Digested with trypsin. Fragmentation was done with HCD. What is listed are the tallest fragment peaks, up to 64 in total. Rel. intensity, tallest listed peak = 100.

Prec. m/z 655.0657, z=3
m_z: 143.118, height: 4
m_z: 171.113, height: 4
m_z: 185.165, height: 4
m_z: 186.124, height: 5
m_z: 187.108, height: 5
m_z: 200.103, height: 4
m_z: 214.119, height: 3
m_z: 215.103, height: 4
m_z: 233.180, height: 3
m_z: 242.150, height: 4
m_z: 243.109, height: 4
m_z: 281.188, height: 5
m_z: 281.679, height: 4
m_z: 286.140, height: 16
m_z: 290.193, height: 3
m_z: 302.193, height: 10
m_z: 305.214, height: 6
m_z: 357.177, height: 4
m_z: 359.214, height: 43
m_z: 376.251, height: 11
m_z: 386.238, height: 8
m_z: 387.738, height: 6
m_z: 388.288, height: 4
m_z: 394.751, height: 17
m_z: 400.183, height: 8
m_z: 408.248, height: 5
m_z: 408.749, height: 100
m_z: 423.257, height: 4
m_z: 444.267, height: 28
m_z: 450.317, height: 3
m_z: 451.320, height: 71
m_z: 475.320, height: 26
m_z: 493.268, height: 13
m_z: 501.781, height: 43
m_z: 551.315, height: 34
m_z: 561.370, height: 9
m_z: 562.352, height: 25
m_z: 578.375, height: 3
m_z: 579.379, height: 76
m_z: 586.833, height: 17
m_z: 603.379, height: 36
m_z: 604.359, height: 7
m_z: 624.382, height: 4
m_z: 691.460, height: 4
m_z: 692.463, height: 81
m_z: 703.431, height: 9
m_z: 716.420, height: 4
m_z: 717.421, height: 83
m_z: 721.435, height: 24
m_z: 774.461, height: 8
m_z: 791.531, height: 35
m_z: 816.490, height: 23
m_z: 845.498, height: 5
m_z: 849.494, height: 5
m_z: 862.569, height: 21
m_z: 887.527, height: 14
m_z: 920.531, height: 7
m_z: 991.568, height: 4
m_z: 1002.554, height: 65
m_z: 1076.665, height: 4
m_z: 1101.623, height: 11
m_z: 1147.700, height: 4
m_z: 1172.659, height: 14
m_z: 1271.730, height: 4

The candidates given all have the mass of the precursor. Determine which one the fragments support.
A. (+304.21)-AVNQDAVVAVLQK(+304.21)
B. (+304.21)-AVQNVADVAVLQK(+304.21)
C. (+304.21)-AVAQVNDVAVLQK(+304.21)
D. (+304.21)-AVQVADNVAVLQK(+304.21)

The answer is (+304.21)-AVQNVADVAVLQK(+304.21), option B.

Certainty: 99%
Identified fragments: {"y1": 451.320, "y2": 579.379, "y2 2+": 290.193, "y3": 692.463, "y4": 791.531, "y5": 862.569, "y7": 1076.665, "y8": 1147.700, "b1": 376.251, "b2": 475.320, "b3": 603.379, "b4": 717.421, "b5": 816.490, "b6": 887.527, "b7": 1002.554, "b8": 1101.623, "b9": 1172.659, "b10": 1271.730, "y2-H2O": 561.370, "y2-NH3": 562.352, "y2-NH3 2+": 281.679, "VA-CO internal": 143.118, "VA internal": 171.113, "NV-CO internal": 186.124, "DV-CO internal": 187.108, "NV internal": 214.119, "DV internal": 215.103, "LQ internal": 242.150, "QN internal": 243.109, "VAD internal": 286.140, "ADVA internal": 357.177, "NVAD internal": 400.183, "whole tag": 305.214}